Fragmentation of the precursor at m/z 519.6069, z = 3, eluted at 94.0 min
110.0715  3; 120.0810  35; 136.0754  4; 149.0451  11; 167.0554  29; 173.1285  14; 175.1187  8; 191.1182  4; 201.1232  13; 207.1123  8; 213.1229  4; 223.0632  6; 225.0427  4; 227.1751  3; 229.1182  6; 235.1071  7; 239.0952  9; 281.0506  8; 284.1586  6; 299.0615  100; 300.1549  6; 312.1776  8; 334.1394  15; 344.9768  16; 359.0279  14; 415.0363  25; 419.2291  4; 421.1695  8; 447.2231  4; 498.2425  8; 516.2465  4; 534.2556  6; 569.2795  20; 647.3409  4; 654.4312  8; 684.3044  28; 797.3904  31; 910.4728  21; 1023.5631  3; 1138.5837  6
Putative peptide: LSFADIILDAGEHR (confidence 99%)
Backbone bonds with an ion: 10 of 13 | Source protein: Phosphate regulon transcriptional regulatory protein PhoB (Pden_4325, A1BA45) | Species: Paracoccus denitrificans | Neutral mass: 1555.799 Da | Order not fixed by the main ion series: L1-S2, F3-A4, G11-E12
Ions assigned:
175.1187	y1
312.1776	y2
498.2425	y4
569.2795	y5
684.3044	y6
797.3904	y7
910.4728	y8
1023.5631	y9
1138.5837	y10
201.1232	b2
419.2291	b4
534.2556	b5
647.3409	b6
334.1394	y6-NH3^2
447.2231	y8-NH3^2
516.2465	b5-H2O
173.1285	a2
207.1123	int. SF-CO
227.1751	int. II
229.1182	int. DI
235.1071	int. SF
300.1549	int. ADI
421.1695	int. SFAD
110.0715	Imm-H
120.0810	Imm-F

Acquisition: Sample organism: Paracoccus denitrificans SD1. Sample details: material: cells. The protein sample was treated with trypsin for digestion. Instrument used: Orbitrap Exploris 480. Fragmentation used: HCD.